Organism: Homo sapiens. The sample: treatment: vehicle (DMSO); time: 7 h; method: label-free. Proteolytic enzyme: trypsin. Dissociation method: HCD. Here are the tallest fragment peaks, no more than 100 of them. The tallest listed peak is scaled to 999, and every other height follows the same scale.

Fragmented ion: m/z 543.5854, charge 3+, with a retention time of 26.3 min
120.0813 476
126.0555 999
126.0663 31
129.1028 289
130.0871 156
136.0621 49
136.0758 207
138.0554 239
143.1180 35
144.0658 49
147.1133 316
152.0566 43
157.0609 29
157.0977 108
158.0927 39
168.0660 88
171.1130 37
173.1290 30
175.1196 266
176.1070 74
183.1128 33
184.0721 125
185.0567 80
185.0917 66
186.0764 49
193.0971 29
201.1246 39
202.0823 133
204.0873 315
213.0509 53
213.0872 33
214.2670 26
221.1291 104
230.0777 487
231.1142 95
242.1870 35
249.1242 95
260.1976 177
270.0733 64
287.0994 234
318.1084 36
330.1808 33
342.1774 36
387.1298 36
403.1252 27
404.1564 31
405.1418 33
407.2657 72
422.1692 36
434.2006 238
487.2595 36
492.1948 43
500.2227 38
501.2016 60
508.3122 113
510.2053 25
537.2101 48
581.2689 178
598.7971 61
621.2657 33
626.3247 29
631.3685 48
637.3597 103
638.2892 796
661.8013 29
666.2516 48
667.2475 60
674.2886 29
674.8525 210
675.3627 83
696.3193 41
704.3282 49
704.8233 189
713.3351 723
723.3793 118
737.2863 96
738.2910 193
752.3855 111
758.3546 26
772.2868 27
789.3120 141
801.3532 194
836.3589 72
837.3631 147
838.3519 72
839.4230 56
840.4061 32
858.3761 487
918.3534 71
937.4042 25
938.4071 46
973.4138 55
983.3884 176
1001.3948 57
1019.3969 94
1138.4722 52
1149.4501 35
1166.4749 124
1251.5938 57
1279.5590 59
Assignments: no ion series assigned
Hits: no confident match